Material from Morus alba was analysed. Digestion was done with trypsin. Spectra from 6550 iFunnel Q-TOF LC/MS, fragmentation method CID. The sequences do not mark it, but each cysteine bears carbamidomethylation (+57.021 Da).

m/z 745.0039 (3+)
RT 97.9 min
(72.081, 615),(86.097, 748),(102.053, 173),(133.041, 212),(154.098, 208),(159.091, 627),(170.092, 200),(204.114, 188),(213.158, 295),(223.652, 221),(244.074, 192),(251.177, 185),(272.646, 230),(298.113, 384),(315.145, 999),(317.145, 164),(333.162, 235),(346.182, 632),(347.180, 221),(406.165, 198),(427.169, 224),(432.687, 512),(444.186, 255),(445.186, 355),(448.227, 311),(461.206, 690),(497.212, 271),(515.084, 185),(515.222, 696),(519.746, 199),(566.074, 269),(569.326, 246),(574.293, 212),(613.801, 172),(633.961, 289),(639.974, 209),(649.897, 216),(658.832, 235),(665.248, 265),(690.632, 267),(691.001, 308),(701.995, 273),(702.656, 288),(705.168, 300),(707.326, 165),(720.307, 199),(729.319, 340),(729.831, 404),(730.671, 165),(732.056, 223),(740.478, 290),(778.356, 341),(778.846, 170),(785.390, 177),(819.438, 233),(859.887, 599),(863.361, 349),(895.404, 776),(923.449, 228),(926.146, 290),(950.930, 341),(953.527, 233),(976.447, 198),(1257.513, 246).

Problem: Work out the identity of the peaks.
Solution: {"imm(V)": 72.081, "imm(L/I)": 86.097, "a1": 102.053, "imm(C(cam))": 133.041, "imm(W)": 159.091, "b2-H2O": 298.113, "internal WQ": 315.145, "y3": 346.182, "b3": 444.186, "y4": 461.206, "b4-H2O": 497.212, "b4": 515.222, "y5": 574.293, "y10 2+": 613.801, "y12-NH3 2+": 720.307, "y13 2+": 778.356, "y14 2+": 859.887, "y7": 863.361, "y15 2+": 895.404, "y16-NH3 2+": 950.930, "y8": 976.447}

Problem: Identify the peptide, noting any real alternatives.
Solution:
* [Acetyl]-SWQAYVDDHLLCEIDGNR	firm

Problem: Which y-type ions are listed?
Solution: y3, y4, y5, y7, y8, y10, y13, y14 and y15.